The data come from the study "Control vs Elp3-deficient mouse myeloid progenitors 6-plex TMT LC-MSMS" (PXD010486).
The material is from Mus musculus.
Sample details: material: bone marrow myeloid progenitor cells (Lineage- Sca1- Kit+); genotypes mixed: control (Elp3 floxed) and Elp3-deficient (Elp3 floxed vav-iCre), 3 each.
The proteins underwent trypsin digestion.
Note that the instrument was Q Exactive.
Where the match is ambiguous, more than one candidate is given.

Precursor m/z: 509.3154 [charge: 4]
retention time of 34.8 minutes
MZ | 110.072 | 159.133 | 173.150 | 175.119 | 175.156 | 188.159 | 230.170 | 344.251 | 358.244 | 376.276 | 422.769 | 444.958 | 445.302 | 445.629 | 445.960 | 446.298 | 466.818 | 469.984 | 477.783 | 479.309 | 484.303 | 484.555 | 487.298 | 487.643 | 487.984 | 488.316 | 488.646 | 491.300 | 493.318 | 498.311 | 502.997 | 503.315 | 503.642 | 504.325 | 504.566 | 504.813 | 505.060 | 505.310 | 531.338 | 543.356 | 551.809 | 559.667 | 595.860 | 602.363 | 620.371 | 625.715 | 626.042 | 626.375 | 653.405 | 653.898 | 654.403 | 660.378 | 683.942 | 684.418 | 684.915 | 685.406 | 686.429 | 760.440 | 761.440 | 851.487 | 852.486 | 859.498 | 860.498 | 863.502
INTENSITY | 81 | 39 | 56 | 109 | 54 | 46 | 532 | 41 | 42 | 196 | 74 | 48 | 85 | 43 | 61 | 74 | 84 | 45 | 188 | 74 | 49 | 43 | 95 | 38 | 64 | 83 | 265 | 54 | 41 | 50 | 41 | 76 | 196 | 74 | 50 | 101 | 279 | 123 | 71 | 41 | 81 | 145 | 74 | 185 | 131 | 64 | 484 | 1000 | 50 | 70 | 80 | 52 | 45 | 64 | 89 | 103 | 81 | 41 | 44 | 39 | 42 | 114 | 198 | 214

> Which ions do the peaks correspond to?
230.170: tag ion
358.244: b2 2+
376.276: y1
422.769: b3 2+
466.818: y4 2+
487.298: b4 2+
504.813: precursor-H2O 4+
505.060: precursor-NH3 4+
505.310: precursor-NH3 4+ isotope
531.338: y5 2+
551.809: b5 2+
559.667: y8 3+
595.860: y6 2+
660.378: y7 2+

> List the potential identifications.
[TMT6plex]-QK[TMT6plex]EEEAQK[TMT6plex]K[TMT6plex] (0.99)

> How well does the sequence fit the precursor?
m/z calculated: 509.3146. Resulting error: +1.6 ppm.

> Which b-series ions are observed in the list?
b2, b3, b4 and b5.

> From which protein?
Protein FAM107B (Fam107b, Q3TGF2), residues 68 to 76.